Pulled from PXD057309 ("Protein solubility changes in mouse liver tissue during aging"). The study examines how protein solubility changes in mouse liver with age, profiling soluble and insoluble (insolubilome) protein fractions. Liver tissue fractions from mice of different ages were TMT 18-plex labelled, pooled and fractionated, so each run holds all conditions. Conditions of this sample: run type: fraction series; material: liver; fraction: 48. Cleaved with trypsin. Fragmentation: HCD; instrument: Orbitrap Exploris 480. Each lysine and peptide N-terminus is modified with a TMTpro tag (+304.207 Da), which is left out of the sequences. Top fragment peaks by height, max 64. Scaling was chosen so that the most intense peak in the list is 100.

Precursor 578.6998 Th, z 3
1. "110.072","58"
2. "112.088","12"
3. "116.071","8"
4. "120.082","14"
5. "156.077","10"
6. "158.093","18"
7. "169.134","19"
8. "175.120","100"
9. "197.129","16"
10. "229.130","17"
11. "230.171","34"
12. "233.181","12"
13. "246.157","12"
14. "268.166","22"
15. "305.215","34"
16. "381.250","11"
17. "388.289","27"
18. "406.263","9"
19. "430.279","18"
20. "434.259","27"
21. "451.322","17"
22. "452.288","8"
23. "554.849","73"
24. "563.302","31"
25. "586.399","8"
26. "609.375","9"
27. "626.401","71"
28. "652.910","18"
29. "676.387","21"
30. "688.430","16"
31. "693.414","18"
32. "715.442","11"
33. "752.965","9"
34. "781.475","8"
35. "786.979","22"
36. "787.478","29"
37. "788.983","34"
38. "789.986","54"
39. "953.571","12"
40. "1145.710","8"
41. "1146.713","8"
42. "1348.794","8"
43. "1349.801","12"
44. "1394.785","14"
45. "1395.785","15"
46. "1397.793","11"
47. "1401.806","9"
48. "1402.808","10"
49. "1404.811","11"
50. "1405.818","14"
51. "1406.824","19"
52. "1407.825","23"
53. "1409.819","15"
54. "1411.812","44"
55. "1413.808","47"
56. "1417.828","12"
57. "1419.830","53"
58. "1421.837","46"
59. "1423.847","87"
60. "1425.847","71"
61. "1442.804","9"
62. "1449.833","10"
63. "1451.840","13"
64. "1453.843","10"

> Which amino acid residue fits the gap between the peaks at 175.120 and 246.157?
The gap amounts to 71.037; the matching residue is alanine (A) at residue mass 71.037.

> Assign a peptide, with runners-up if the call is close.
{"EELKPVALAR": "99%"}

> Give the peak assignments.
112.088 (immonium R-NH3), 158.093 (y1-NH3), 175.120 (y1), 229.130 (y2-NH3), 246.157 (y2), 268.166 (internal PVA), 305.215 (intact tag), 381.250 (internal PVAL), 406.263 (a1), 430.279 (y4), 434.259 (b1), 452.288 (internal PVALA), 554.849 (b4++), 563.302 (b2), 586.399 (y8++), 609.375 (y6-NH3), 626.401 (y6), 652.910 (b6++), 676.387 (b3), 688.430 (b7++)

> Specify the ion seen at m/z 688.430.
For m/z 688.430, the assignment is b7++: the first 7 residues (EELKPVA), charge 2+.